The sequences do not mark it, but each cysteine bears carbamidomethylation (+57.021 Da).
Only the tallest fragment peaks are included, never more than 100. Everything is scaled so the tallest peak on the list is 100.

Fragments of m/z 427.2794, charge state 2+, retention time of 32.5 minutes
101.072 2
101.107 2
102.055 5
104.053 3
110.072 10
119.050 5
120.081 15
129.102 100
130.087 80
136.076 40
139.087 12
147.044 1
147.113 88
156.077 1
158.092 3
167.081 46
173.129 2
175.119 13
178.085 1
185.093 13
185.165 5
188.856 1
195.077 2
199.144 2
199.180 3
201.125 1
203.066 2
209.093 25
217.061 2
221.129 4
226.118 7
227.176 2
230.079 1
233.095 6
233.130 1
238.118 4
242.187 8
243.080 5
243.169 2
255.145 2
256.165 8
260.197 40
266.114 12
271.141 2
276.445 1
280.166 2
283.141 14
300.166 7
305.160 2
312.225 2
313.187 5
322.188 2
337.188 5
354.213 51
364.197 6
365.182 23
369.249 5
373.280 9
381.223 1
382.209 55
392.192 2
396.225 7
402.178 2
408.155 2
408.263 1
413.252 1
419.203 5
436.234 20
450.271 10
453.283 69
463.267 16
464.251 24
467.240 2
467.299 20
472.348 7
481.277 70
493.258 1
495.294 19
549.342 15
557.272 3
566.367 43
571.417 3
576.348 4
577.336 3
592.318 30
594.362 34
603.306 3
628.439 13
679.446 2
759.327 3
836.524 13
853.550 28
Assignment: KN(-nh3)GVVILK
Certainty: 75%
Peak assignments: 101.107 a1, 129.102 y1-H2O, 130.087 y1-NH3, 147.113 y1, 199.144 int. VV, 199.180 int. IL-CO, 209.093 b2-NH3, 226.118 b2, 227.176 int. IL, 242.187 y2-H2O, 243.169 y2-NH3, 255.145 a3, 256.165 int. GVV, 260.197 y2, 266.114 b3-NH3, 283.141 b3, 312.225 int. VVI, 354.213 a4, 364.197 b4-H2O, 365.182 b4-NH3, 369.249 int. GVVI, 373.280 y3, 382.209 b4, 453.283 a5, 463.267 b5-H2O, 464.251 b5-NH3, 472.348 y4, 481.277 b5, 566.367 a6, 571.417 y5, 576.348 b6-H2O, 577.336 b6-NH3, 594.362 b6, 628.439 y6, 853.550 prec

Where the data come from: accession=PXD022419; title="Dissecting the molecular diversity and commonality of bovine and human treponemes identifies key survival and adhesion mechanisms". Sample conditions: organism: Treponema pedis; material: cell pellet. The sample was digested using trypsin. The spectra were recorded on Q Exactive.